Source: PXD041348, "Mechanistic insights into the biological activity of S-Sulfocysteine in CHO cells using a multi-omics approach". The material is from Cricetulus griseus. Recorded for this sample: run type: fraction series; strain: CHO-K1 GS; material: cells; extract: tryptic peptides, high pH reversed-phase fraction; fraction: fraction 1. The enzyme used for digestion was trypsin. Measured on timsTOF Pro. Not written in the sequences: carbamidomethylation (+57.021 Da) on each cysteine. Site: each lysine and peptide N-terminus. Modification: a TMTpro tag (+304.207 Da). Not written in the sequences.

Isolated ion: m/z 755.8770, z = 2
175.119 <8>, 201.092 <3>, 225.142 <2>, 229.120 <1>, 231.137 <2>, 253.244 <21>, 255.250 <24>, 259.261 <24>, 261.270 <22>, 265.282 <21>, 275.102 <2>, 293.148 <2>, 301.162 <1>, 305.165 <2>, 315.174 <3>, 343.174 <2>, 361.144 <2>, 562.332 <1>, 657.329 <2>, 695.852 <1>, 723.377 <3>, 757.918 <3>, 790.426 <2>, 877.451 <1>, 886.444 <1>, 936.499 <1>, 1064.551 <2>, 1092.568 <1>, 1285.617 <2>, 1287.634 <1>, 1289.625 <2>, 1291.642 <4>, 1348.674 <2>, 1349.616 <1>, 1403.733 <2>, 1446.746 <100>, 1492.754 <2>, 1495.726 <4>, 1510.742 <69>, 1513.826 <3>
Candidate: GAEVESSQPM[+15.9949]R [0.90]
Mods: oxidation on M10
Calculated monoisotopic mass: 1509.7418 Da
Precursor error: -1.6 ppm
Cleavages seen: 4 of 10
Protein's organism: Cricetulus griseus
Order not shown by the fragments: G1-E5, S7-Q8, P9-M10
Peak annotations: 1510.742 = p, 175.119 = y1, 1064.551 = a8, 657.329 = y6-CH4SO, 790.426 = b5, 1092.568 = b8, 877.451 = b6